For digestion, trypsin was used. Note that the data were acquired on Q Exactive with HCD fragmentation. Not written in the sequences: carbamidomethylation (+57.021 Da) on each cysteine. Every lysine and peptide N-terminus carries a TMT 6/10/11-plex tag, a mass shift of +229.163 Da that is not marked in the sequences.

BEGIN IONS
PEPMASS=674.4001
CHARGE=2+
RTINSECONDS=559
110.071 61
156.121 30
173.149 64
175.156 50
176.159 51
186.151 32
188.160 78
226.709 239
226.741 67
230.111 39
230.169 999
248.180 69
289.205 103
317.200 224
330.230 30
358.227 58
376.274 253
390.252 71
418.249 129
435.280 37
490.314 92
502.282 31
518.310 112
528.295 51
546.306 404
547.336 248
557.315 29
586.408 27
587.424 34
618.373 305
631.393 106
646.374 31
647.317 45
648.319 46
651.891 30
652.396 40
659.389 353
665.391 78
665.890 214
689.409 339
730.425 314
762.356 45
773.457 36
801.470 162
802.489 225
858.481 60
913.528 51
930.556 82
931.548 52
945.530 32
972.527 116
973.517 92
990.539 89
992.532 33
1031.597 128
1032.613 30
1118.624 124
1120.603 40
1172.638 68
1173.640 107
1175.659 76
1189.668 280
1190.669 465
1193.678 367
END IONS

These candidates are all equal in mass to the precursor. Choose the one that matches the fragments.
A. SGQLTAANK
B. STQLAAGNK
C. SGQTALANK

B, i.e. STQLAAGNK. b and y ions with a match: 7 for A, 16 for B and 7 for C.

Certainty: very high
What each peak is:
ion	m/z
y1 +K	376.274
y2 +N	490.314
y3 +G	547.336
y4 +A	618.373
y5 +A	689.409
y6 +L	802.489
y7 +Q	930.556
y8 +T	1031.597
b1 +S	317.200
b2 +T	418.249
b3 +Q	546.306
b4 +L	659.389
b5 +A	730.425
b6 +A	801.470
b7 +G	858.481
b8 +N	972.527
y7-NH3	913.528
b3-H2O	528.295
a1	289.205
a2	390.252
a3	518.310
a4	631.393
a6	773.457
prec-H2O 2+	665.391
prec-NH3 2+	665.890
TQ internal	230.111
whole tag	230.169
y7 isotope	931.548
b8 isotope	973.517
y8 isotope	1032.613